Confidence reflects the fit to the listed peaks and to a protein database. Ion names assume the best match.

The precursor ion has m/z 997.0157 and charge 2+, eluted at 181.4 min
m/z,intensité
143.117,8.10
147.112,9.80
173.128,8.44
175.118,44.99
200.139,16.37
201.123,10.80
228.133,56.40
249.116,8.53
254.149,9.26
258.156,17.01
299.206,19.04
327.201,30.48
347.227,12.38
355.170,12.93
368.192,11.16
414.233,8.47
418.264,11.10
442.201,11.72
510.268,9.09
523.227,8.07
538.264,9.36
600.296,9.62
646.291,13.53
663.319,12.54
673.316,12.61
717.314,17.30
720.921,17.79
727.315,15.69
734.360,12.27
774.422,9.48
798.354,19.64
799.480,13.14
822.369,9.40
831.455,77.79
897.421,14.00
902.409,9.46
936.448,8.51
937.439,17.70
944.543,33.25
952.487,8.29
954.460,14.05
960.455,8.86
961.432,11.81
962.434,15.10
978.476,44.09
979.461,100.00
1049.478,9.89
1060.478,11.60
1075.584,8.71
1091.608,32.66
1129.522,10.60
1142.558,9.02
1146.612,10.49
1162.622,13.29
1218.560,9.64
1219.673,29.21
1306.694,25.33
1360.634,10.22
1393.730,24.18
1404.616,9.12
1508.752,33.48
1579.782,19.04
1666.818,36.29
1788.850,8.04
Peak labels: y1 +K 147.112, y3 +SL 347.227, y4 +A 418.264, y9 831.455, y10 +I 944.543, y11 +F 1091.608, y13 +GA 1219.673, y14 +S 1306.694, y15 +S 1393.730, y16 +D 1508.752, y17 +A 1579.782, y18 +S 1666.818, b2 +K[Formyl]A 228.133, b3 +V 327.201, b4 +S 414.233, b6 +AD 600.296, b10 902.409, b11 +F 1049.478, a2 200.139, a3 299.206, int. SL-CO 173.128, int. SL 201.123
Assignment: K[Formyl]AVSADSSGAFIGGGELASLK (high)
Formula: C86H141N23O31 | Precursor error: +0.2 ppm | Bonds covered: 13 of 20 | Observed mass: 1992.017 Da | Residues whose order the peaks leave open: K1-A2, G9-A10, G13-L17, S19-L20

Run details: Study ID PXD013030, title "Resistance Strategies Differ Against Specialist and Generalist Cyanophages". The sample: organism: Synechococcus; treatment: cyanophage infection. Enzymatic digestion was performed using trypsin. Setup: Q Exactive, HCD.